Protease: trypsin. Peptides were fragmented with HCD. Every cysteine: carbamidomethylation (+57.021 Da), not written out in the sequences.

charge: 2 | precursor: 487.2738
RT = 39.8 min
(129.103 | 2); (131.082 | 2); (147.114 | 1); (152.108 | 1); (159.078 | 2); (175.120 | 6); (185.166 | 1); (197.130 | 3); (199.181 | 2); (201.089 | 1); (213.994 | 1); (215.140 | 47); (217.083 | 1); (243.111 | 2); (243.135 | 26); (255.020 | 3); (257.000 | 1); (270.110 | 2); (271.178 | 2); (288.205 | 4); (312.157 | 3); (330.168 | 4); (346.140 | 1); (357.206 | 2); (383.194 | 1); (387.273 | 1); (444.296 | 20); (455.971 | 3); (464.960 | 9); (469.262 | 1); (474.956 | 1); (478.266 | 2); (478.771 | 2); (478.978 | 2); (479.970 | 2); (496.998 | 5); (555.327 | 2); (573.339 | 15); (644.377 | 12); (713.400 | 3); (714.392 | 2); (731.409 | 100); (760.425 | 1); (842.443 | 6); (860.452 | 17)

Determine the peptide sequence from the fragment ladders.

Precursor m/z 487.2738 at 2+ works out to 972.533 Da neutral mass.

From a start of water plus a proton (19.018), the y ions read from the C-terminal end:
y1 175.120: +156.102 = R
y2 288.205: +113.085 = L/I
y3 387.273: +99.068 = V
y4 444.296: +57.023 = G
y5 573.339: +129.043 = E
y6 644.377: +71.038 = A
y7 731.409: +87.032 = S
y8 860.452: +129.043 = E
Remainder from the last y ion to MH+: 113.09 = L/I

The b ions, taken from the N-terminus, build up from a proton (1.007):
b2 243.135: +242.128 = possibly E + L/I, or K + N
b3 330.168: +87.033 = S

The matched sequence, LESAEGVLR, has a theoretical mass of 972.524 Da. The masses do not tell L from I, so that choice is not read from the ladders.

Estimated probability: 99%
Assigned peaks:
- y1, 175.12
- y2, 288.21
- y3, 387.27
- y4, 444.30
- y5, 573.34
- y6, 644.38
- y7, 731.41
- y8, 860.45
- b2, 243.14
- b3, 330.17
- y2-17, 271.18
- y5-18, 555.33
- y7-18, 713.40
- y7-18^2, 357.21
- y8-18, 842.44
- b3-18, 312.16
- b4-18, 383.19
- a2, 215.14
- p-18^2, 478.27
- internal SA-28, 131.08
- internal SA, 159.08
- internal AE, 201.09
- internal ES, 217.08
- p-18^2+i, 478.77